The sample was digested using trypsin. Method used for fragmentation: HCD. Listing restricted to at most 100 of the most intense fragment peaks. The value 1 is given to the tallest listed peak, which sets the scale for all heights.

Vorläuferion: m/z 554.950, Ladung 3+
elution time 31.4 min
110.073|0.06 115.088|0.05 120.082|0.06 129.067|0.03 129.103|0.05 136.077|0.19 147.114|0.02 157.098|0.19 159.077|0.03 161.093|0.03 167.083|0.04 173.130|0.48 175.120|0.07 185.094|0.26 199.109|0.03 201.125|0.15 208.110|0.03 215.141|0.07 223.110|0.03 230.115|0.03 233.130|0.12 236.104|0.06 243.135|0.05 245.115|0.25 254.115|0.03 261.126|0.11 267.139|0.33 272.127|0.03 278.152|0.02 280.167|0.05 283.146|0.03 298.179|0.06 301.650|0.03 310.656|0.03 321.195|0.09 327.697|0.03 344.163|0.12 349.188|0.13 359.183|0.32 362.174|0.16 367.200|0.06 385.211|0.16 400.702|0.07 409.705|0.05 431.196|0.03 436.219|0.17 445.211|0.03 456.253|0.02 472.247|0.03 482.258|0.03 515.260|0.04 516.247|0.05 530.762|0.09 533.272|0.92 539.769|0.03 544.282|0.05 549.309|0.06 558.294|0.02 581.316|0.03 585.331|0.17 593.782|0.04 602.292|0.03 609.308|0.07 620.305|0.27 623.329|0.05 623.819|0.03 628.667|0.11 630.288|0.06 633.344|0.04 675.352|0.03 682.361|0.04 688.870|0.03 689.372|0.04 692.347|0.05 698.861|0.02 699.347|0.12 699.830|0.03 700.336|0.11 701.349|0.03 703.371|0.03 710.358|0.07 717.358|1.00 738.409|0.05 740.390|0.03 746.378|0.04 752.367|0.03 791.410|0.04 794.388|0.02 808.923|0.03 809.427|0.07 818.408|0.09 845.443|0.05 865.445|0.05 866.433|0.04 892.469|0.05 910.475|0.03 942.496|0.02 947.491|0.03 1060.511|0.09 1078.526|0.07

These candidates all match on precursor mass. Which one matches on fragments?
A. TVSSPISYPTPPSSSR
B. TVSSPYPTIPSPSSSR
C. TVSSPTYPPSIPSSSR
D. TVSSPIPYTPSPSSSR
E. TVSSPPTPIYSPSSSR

Answer: D, TVSSPIPYTPSPSSSR. Ion types: b and y; matched: 10 for A, 11 for B, 8 for C, 17 for D and 9 for E.

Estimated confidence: 90%
What each peak is:
- y7, 717.358
- y5, 533.272
- a2, 173.130
- y5(2+), 267.139
- y7(2+), 359.183
- y6, 620.305
- SP internal, 185.094
- Y immonium, 136.077
- SP-CO internal, 157.098
- b6, 585.331
- y4, 436.219
- PYT internal, 362.174
- SSPI internal, 385.211
- b2, 201.125
- y3, 349.188
- y7-H2O, 699.347
- PY-CO internal, 233.130
- PYT-H2O internal, 344.163
- PY internal, 261.126
- y7-NH3, 700.336
- y10-H2O(2+), 530.762
- y10-H2O, 1060.511
- y8, 818.408
- y1, 175.120
- y8-H2O(2+), 400.702
- y10, 1078.526
- SPI internal, 298.179
- y8(2+), 409.705
- SPI-H2O internal, 280.167
- y5-NH3, 516.247
- b8, 845.443
- y5-H2O, 515.260
- SP-H2O internal, 167.083
- y6-H2O(2+), 301.650
- SSP-H2O internal, 254.115
- b5, 472.247
- SSP internal, 272.127
- y6(2+), 310.656
- y10(2+), 539.769
- y6-H2O, 602.292
- TP internal, 199.109